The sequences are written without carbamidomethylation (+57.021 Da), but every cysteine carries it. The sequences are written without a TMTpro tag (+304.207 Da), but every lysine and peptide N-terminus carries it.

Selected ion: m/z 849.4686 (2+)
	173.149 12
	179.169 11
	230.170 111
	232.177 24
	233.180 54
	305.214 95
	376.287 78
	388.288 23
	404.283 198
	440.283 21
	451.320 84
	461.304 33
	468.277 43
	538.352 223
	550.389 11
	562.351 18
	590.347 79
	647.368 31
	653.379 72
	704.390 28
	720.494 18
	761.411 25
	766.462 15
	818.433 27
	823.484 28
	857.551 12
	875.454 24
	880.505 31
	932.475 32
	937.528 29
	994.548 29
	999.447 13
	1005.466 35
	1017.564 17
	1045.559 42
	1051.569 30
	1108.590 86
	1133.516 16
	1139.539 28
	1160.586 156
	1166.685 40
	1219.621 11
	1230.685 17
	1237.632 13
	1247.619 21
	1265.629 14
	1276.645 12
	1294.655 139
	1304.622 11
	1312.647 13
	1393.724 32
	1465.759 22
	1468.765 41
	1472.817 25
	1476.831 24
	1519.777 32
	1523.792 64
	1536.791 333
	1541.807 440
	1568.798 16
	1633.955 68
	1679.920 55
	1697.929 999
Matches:
1. VGEGGGGGGIDSK (99%)
Formula: C59[13C]14H122N16[15N]4O25 | Precursor error: -0.9 ppm | Share of listed intensity explained: 62% | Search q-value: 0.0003 | From protein: E3 ubiquitin-protein ligase HUWE1 (HUWE1, A0A9F5J1J0) | Residues: 3636-3648 | Taxon: Python bivittatus | Precursor neutral mass: 1696.923 Da | Residues whose order the peaks leave open: none
Peak assignments:
1697.929 → precursor
538.352 → y2
404.283 → b1
1160.586 → b11
1294.655 → y12
305.214 → intact tag
1108.590 → y10
451.320 → y1
590.347 → b3
376.287 → a1
653.379 → y3
1045.559 → b10
461.304 → b2
932.475 → b9
880.505 → y6
647.368 → b4
1051.569 → y9
937.528 → y7
994.548 → y8
704.390 → b5
823.484 → y5
818.433 → b7
761.411 → b6
875.454 → b8
1247.619 → b12
562.351 → a3
1017.564 → a10
766.462 → y4
1237.632 → y11
1276.645 → y12-H2O
1219.621 → y11-H2O

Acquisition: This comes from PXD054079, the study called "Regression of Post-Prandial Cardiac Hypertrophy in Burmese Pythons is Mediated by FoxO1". The sample derives from Python bivittatus. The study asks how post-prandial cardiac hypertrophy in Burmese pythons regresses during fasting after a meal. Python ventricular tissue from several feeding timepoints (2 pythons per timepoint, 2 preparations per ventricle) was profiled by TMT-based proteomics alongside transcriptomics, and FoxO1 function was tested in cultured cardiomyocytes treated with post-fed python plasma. Recorded for this sample: material: heart ventricle tissue; mixed: pooled feeding timepoints (TMT multiplex). Proteins were subjected to digestion with trypsin. Instrument: Q Exactive HF-X. Charge deconvolution was applied to those fragments whose charge was readable.